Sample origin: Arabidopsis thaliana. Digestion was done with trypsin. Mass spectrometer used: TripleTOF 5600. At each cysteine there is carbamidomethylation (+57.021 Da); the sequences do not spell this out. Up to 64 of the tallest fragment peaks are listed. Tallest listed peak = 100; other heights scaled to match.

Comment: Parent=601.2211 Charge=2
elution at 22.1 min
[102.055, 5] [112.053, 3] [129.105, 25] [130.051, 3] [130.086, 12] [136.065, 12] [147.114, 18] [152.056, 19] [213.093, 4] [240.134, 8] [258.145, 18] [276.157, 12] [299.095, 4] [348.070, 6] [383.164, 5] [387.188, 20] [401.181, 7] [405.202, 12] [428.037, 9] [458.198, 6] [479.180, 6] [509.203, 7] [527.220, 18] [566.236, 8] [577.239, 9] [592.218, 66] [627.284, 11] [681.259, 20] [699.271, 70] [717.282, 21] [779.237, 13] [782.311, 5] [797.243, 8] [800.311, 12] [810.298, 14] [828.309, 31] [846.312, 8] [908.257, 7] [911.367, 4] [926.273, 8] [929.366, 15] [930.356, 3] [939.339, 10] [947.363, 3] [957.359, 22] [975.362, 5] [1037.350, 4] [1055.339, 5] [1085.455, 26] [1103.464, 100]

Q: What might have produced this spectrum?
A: EDRGS[Phospho]GDEEK
Confidence: high, 99%
Other possibilities: n/a

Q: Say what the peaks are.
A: 699.271 (b_7-H3PO4) | 592.218 (p-H2O²⁺) | 828.309 (b_8-H3PO4) | 957.359 (y_8) | 387.188 (y_3-H2O) | 527.220 (b_5-H3PO4) | 147.114 (y_1) | 258.145 (y_2-H2O) | 779.237 (b_7-H2O) | 276.157 (y_2) | 130.086 (y_1-NH3) | 405.202 (y_3) | 939.339 (y_8-H2O) | 577.239 (y_5) | 797.243 (b_7) | 926.273 (b_8) | 401.181 (b_3) | 458.198 (b_4) | 479.180 (y_8²⁺) | 1055.339 (b_9) | 383.164 (b_3-H2O) | 102.055 (a_1)

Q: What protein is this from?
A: Uncharacterized protein (AXX17_At2g39500, A0A178VYK0), residues 17 to 26; the same sequence is also encoded elsewhere (other genes: 1).

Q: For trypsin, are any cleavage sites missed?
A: It contains 1, located after R3.

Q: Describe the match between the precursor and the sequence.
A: Theoretical m/z 601.2221; mass error -1.6 ppm.

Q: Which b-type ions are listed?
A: b3, b4, b7, b8 and b9.